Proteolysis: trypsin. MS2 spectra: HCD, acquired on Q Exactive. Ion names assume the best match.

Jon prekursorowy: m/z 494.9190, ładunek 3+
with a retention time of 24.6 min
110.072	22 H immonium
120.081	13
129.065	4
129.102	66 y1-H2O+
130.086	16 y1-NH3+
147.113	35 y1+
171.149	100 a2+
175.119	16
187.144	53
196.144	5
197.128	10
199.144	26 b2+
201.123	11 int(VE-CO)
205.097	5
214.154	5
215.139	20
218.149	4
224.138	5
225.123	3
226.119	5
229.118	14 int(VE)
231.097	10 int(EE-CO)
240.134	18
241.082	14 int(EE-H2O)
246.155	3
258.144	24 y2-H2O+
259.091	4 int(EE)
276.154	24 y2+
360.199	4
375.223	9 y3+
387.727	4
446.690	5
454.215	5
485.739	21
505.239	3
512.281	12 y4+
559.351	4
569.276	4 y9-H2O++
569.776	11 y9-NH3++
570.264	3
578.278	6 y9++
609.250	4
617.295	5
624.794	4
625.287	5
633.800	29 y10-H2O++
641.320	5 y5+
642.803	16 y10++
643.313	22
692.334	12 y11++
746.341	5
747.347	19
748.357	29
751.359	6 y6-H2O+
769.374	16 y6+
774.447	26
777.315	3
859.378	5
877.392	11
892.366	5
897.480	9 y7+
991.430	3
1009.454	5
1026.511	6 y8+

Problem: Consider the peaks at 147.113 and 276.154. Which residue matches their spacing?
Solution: The interval measures 129.041 and matches glutamate (E), residue mass 129.043.

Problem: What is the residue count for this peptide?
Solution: Length: 12 residues.

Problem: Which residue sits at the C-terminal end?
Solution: Lysine, K.

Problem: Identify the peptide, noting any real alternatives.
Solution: VVEEEKQEHVEK [0.99]

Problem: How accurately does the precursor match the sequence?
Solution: That is an error of -0.7 ppm, since the calculated m/z is 494.9193.

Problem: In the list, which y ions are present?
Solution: y1, y2, y3, y4, y5, y6, y7, y8, y9, y10 and y11.

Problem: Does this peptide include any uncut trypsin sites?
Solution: 1 missed, following K6.